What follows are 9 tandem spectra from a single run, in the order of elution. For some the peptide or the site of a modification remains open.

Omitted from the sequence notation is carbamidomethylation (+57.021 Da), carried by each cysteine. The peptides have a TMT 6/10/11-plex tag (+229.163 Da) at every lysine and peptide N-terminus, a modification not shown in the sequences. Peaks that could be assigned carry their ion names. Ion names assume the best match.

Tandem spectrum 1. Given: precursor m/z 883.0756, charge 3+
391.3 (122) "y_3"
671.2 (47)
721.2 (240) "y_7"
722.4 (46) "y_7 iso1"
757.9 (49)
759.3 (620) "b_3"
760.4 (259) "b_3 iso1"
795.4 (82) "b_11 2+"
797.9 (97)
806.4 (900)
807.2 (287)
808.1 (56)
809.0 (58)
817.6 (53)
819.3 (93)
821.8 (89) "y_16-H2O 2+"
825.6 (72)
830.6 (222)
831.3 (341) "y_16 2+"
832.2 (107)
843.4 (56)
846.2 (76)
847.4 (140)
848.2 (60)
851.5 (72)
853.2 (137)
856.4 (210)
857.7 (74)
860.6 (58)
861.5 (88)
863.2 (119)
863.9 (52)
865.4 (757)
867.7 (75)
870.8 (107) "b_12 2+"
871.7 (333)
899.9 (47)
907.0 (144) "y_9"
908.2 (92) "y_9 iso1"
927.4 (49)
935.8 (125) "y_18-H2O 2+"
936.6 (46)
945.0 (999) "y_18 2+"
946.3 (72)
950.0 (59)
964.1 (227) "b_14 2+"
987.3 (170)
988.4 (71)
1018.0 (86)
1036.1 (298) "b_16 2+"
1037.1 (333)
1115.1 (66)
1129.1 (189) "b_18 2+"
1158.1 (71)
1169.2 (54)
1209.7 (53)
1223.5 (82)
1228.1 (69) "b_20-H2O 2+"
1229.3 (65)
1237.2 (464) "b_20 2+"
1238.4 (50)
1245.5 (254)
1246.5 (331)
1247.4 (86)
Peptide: KGDVEGSQSQDEGEGSGESER with a sodium ion in place of a proton (+21.982 Da); the site is not settled 40%

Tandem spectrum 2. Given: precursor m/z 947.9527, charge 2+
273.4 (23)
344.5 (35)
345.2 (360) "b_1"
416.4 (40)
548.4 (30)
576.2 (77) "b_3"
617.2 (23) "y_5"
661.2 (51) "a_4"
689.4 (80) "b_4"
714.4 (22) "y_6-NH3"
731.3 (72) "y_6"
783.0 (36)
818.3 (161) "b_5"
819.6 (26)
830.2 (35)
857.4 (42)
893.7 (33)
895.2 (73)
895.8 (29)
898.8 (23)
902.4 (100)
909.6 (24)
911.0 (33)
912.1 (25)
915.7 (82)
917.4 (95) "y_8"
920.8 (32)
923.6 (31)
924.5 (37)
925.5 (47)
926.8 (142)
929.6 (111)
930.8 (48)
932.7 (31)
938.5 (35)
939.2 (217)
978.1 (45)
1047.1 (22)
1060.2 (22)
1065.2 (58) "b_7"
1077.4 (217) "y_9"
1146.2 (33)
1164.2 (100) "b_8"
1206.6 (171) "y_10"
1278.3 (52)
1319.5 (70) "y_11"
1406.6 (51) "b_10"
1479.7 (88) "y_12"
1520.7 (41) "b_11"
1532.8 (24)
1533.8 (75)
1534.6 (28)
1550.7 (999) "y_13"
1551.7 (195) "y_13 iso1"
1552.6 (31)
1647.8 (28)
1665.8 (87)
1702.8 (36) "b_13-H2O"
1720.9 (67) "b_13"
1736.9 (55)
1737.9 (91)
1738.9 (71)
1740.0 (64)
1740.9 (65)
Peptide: N[Deamidated]ACIECSVNQNSIR 98%
Modifications: deamidation on N1
Elemental formula: C72[13C]4H128N23[15N]O28S2
Protein's organism: Homo sapiens

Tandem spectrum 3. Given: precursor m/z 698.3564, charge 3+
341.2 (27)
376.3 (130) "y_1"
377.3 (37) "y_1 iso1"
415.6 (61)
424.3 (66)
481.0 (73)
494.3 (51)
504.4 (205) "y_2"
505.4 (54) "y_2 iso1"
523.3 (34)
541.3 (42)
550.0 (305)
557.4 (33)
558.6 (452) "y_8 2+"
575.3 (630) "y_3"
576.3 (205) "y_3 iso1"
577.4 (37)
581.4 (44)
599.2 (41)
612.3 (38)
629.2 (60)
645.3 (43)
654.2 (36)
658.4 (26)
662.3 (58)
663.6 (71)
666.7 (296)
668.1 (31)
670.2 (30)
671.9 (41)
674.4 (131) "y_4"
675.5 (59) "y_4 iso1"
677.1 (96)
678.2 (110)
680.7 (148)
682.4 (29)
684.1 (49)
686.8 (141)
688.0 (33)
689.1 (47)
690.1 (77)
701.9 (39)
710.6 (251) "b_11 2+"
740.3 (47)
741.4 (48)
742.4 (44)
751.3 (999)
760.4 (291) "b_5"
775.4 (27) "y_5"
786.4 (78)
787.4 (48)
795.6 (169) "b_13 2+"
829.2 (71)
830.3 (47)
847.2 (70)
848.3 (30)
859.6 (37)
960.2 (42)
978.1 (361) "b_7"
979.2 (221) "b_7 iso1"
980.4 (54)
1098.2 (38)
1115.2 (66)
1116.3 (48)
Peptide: N[Deamidated]TDQASMPENTVAQK 80%; alternatively NTDQ[Deamidated]ASMPENTVAQK 15%
These differ only in where the modification sits.
Protein's organism: Homo sapiens

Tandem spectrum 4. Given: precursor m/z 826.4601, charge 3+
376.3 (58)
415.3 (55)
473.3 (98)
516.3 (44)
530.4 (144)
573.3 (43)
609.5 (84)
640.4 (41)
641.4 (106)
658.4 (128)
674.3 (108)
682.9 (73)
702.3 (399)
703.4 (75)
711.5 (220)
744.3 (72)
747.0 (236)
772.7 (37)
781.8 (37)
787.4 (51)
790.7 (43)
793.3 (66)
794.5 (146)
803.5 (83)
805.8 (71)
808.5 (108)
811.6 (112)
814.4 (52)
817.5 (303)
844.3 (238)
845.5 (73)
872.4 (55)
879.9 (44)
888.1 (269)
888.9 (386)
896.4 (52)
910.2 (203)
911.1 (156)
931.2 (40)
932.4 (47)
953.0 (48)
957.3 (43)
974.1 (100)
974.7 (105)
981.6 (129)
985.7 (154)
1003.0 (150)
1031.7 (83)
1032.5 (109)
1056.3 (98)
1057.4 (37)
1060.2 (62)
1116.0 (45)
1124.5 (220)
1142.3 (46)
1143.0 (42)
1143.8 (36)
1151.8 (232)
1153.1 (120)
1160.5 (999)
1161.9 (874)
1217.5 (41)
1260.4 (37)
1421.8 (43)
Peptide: no confident match

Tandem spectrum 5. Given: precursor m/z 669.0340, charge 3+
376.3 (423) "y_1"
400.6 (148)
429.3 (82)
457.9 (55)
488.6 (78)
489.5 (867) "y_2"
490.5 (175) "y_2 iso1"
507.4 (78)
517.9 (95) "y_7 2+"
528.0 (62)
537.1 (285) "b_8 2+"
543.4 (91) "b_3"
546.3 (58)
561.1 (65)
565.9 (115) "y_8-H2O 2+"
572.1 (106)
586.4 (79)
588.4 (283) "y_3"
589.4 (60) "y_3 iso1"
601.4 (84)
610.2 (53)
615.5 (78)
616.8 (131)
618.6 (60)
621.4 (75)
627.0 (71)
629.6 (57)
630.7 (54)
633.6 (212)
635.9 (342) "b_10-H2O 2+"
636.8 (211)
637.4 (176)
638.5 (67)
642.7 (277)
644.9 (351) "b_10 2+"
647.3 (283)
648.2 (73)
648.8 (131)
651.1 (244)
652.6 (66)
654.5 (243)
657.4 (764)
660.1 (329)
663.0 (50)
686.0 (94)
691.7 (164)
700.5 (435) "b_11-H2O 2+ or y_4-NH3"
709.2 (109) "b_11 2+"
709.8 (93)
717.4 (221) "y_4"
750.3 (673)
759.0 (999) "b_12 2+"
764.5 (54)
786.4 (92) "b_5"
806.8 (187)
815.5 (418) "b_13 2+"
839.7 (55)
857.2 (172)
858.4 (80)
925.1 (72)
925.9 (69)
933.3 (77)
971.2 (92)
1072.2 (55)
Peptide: EALENANTN[Deamidated]TEVLK 90%; alternatively EALENAN[Deamidated]TNTEVLK 5%
These differ only in where the modification sits.
Modifications: deamidation on N9
Elemental formula: C80[13C]8H147N19[15N]2O31
Protein's organism: Homo sapiens

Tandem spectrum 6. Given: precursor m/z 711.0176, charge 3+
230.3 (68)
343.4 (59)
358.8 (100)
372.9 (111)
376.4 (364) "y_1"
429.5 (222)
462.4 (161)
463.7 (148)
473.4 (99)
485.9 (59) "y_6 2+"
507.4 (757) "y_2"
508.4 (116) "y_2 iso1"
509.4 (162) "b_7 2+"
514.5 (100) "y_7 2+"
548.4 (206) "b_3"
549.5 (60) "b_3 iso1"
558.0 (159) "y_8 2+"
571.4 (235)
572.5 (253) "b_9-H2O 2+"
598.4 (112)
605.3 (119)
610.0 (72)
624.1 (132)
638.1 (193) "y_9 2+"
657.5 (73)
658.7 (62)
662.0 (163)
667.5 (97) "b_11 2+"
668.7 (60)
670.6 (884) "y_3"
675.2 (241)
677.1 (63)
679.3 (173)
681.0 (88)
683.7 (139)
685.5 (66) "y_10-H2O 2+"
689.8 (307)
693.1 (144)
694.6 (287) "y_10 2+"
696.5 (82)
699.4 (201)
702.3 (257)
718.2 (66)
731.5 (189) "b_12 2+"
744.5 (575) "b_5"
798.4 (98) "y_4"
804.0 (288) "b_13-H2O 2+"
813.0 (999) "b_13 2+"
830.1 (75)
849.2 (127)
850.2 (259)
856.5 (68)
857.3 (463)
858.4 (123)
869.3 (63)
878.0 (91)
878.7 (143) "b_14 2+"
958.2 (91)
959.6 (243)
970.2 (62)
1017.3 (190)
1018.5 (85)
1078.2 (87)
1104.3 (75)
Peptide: ASCPVLCSGN[Deamidated]GQYMK 98%
Modifications: deamidation on N10
Elemental formula: C84[13C]8H149N21[15N]2O28S3
Protein's organism: Homo sapiens

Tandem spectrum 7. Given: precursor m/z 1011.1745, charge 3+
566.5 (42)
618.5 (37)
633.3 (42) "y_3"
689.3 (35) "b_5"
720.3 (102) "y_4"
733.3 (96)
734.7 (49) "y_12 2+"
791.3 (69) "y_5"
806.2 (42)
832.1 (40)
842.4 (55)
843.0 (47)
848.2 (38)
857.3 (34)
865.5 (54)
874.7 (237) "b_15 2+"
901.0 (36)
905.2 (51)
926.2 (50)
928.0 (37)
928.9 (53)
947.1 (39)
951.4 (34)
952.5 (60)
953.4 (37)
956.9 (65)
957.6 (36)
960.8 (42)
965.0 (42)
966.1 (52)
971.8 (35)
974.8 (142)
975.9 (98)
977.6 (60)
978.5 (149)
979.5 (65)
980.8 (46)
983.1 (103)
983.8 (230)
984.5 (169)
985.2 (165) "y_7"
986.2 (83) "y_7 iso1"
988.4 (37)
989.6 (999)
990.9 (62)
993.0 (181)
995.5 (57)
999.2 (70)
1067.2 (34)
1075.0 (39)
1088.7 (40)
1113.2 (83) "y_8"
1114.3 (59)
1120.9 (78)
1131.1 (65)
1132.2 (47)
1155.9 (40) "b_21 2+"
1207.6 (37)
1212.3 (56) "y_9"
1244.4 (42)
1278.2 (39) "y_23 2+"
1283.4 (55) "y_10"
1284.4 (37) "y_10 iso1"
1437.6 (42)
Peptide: M[Oxidation]VAAATNNLCEAANAAVQGHASQEK at M+1 45%; alternatively M[Oxidation]VAAATN[Deamidated]NLCEAANAAVQGHASQEK 25%; alternatively M[Oxidation]VAAATNN[Deamidated]LCEAANAAVQGHASQEK 10%; alternatively M[Oxidation]VAAATNNLCEAAN[Deamidated]AAVQGHASQEK 5%
Protein's organism: Homo sapiens

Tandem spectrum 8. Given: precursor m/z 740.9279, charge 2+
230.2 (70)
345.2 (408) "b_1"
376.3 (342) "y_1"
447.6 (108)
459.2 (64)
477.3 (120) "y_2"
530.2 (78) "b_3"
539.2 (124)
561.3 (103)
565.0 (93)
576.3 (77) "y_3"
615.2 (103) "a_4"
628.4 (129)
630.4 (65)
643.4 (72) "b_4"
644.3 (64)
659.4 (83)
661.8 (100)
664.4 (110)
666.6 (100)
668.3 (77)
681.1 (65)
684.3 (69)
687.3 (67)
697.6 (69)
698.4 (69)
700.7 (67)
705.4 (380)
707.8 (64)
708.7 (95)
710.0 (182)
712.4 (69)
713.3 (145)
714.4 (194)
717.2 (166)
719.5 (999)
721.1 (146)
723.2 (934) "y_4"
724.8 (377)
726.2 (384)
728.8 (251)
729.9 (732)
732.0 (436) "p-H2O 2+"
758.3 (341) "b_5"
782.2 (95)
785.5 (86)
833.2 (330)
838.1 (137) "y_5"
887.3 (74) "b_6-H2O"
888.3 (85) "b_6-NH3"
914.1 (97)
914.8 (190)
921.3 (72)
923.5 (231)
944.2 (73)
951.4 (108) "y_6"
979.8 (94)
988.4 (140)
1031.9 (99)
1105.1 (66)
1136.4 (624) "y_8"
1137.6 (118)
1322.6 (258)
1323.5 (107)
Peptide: N[Deamidated]NALDFVTK 75%; alternatively NN[Deamidated]ALDFVTK 25%
These differ only in where the modification sits.
Protein's organism: Homo sapiens

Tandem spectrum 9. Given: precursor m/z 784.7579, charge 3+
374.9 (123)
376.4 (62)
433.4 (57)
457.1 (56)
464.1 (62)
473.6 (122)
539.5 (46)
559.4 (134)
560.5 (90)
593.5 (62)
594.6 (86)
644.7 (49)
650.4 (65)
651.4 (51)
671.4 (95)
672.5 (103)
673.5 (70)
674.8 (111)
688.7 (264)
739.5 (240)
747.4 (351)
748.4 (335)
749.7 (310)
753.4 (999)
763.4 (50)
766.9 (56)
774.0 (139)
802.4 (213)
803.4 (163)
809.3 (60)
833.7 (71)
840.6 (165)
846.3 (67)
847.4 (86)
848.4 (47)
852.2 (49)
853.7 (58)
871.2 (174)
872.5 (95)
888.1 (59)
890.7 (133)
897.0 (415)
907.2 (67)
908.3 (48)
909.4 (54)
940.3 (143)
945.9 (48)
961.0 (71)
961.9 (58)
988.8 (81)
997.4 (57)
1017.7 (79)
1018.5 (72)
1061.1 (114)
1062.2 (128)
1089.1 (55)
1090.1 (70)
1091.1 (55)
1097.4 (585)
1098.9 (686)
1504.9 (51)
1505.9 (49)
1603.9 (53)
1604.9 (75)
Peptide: unassigned

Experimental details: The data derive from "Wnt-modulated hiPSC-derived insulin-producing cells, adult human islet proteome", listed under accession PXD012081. This sample is of Homo sapiens origin. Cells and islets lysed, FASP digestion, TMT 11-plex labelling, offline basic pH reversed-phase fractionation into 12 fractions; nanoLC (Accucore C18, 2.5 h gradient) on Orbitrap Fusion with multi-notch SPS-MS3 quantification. Conditions of this sample: run type: fraction series; material: hiPSC-derived pancreatic endocrine cells and adult pancreatic islets (mixed in TMT pool); extract: basic pH reversed-phase peptide fraction. Protease for the digest: trypsin. The spectra come from Orbitrap Fusion, and fragmentation was by CID. Low-resolution MS/MS; allow 0.5 m/z on fragment masses.